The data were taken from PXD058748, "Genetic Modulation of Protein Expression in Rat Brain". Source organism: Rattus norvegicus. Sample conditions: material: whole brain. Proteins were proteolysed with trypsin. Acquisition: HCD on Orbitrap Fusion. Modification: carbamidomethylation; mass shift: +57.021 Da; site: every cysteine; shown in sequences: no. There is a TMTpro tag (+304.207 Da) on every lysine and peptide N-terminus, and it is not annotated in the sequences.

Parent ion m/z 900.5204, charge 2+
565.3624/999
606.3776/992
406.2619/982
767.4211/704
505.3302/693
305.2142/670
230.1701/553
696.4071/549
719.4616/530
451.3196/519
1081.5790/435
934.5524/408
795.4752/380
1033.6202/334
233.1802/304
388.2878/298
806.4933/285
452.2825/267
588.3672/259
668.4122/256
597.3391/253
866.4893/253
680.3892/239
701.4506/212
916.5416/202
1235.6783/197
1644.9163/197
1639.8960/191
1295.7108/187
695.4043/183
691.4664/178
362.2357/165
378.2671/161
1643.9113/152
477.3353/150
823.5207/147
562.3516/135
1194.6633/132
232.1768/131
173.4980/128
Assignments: 451.3196 y(1) +K; 565.3624 y(2) +N; 680.3892 y(3) +D; 767.4211 y(4) +S; 866.4893 y(5) +V; 1081.5790 y(7) +SQ; 1194.6633 y(8) +I; 1295.7108 y(9) +T; 406.2619 b(1) +T; 505.3302 b(2) +V; 606.3776 b(3) +T; 719.4616 b(4) +I; 806.4933 b(5) +S; 934.5524 b(6) +Q; 1033.6202 b(7) +V; 1235.6783 b(9) +SD; 588.3672 b(3)-H2O; 701.4506 b(4)-H2O; 916.5416 b(6)-H2O; 378.2671 a(1); 477.3353 a(2); 691.4664 a(4); 305.2142 intact tag
Assignment: TVTISQVSDNK (confidence 99%)
Modifications: only the fixed ones
Formula: C65[13C]14H136N16[15N]4O26
Calculated mass: 1799.0286 Da
Organism: Rattus norvegicus